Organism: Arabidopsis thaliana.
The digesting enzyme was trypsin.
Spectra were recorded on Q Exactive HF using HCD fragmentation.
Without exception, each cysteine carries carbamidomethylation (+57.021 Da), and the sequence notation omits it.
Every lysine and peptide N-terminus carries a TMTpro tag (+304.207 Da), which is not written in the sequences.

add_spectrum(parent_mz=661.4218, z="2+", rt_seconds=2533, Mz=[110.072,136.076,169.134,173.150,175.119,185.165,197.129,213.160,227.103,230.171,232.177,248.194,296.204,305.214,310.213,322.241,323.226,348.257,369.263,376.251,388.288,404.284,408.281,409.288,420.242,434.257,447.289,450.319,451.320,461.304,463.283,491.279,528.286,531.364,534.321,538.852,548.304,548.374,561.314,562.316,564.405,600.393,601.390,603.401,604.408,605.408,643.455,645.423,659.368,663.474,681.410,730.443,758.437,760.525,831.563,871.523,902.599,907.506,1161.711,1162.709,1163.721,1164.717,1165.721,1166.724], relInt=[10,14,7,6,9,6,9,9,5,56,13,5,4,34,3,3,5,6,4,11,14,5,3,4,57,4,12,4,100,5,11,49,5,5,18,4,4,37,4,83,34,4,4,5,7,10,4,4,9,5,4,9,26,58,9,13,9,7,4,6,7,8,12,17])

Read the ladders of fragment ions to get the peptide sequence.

Neutral precursor mass: 1320.829 Da, from m/z 661.4218 at charge 2+.

Series: y; read from: C-terminus; start: water plus a proton (19.018):
y1 451.320: +432.302 = K(+304.21)
y2 564.405: +113.085 = L/I
y3 663.474: +99.069 = V
y4 760.525: +97.051 = P
y5 831.563: +71.038 = A
y6 902.599: +71.036 = A
The whole peptide (MH+) lies 419.24 above the last y ion, matching D with the terminal +304.21

b series, N-terminal residue first, counted from a proton (1.007):
b1 420.242: +419.235 = D with the terminal +304.21
b2 491.279: +71.037 = A
b3 562.316: +71.037 = A
b4 659.368: +97.052 = P
b5 758.437: +99.069 = V
b6 871.523: +113.086 = L/I
How far from the last b ion to MH+ minus water? 432.30 = K(+304.21)

Sequence matched: DAAPVIK (theoretical mass 1320.826 Da). Caveat: nothing in these steps tells L from I.

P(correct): 0.99
Peaks accounted for:
451.320 y1
562.316 b3
760.525 y4
420.242 b1
491.279 b2
564.405 y2
305.214 tag ion
758.437 b5
534.321 a3
871.523 b6
463.283 a2
197.129 PV internal
659.368 b4
902.599 y6
213.160 VI internal
831.563 y5
730.443 a5
169.134 PV-28 internal
185.165 VI-28 internal
663.474 y3
310.213 PVI internal